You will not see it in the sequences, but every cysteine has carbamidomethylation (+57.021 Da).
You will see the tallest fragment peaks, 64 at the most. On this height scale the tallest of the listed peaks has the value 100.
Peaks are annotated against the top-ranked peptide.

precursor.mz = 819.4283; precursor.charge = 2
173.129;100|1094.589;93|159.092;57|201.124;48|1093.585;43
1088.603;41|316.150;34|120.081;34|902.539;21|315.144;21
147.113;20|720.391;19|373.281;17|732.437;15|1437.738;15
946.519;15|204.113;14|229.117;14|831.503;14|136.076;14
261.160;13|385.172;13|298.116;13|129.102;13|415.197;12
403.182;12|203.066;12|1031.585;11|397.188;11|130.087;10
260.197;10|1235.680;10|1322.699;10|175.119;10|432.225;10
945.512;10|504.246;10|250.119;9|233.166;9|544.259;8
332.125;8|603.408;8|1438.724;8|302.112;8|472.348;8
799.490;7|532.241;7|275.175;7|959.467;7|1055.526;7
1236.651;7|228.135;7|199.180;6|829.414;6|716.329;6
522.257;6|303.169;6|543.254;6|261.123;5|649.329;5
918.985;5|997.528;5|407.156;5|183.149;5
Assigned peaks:
- 147.11: y(1) +K
- 260.20: y(2) +I
- 373.28: y(3) +L
- 472.35: y(4) +V
- 732.44: y(6) +EM
- 831.50: y(7) +V
- 902.54: y(8) +A
- 1031.59: y(9) +Q[+0.9840]
- 1088.60: y(10) +G
- 1235.68: y(11) +F
- 1322.70: y(12) +S
- 1437.74: y(13) +D
- 201.12: b(2) +SI
- 316.15: b(3) +D
- 403.18: b(4) +S
- 129.10: y(1)-18
- 130.09: y(1)-17
- 385.17: b(4)-18
- 532.24: b(5)-18
- 173.13: a(2)
- 203.07: internal DS
- 229.12: internal ID
- 407.16: internal DSFG
- 120.08: imm F
Match: SIDSFGQ[+0.9840]AVEMVLIK
Confidence: 99%
Modified residues: deamidation on Q7
Molecular formula: C73H120N16O24S
Theoretical neutral mass: 1636.8382 Da
Mass error: +2.3 ppm
Intensity explained: 48%
Bond coverage: 12 of 14
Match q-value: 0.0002
Protein match: Very long-chain specific acyl-CoA dehydrogenase, mitochondrial (PSYICH_LOCUS4411, A0A9P0CMP5)
Position in protein: 515-529
Precursor neutral mass: 1636.842 Da
Residues the ladder does not order: S1-I2, E10-M11

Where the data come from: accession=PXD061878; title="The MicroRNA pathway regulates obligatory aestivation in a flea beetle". The specimen is from Psylliodes chrysocephalus. Conditions of this sample: material: whole body, adult females (pool of 4). Protease for the digest: trypsin. Tandem mass spectra were obtained on Q Exactive by means of HCD fragmentation.